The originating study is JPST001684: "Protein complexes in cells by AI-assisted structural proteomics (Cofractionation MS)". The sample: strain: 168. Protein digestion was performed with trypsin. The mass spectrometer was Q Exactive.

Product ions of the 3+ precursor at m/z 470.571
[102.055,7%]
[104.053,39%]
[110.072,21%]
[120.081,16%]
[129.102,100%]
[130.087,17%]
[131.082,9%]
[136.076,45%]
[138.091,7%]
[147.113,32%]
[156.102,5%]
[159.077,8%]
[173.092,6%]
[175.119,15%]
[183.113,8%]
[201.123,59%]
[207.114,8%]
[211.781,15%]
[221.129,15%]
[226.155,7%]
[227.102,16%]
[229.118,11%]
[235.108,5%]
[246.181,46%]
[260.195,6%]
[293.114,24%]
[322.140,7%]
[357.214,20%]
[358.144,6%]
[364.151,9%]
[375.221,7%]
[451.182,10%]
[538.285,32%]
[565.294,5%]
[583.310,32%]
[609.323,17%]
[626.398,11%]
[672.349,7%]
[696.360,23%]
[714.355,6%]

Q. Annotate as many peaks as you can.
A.
y1 +K: 147.113
y2 +V: 246.181
y3 +E: 375.221
y4 +Y: 538.285
y5 +A: 609.323
y6 +S: 696.360
b2 +DL: 229.118
b3 +K: 357.214
b5 +PE: 583.310
b6 +M: 714.355
y1-H2O: 129.102
y1-NH3: 130.087
b5-H2O: 565.294
a2: 201.123
SA-CO internal: 131.082
SA internal: 159.077
AY-CO internal: 207.114
KP internal: 226.155
PE internal: 227.102
AY internal: 235.108
YE internal: 293.114
SAY internal: 322.140
PEM internal: 358.144
AYE internal: 364.151
SAYE internal: 451.182
imm E: 102.055
imm M: 104.053
imm Y: 136.076

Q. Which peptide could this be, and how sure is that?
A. DLKPEMSAYEVK
ID confidence: 0.99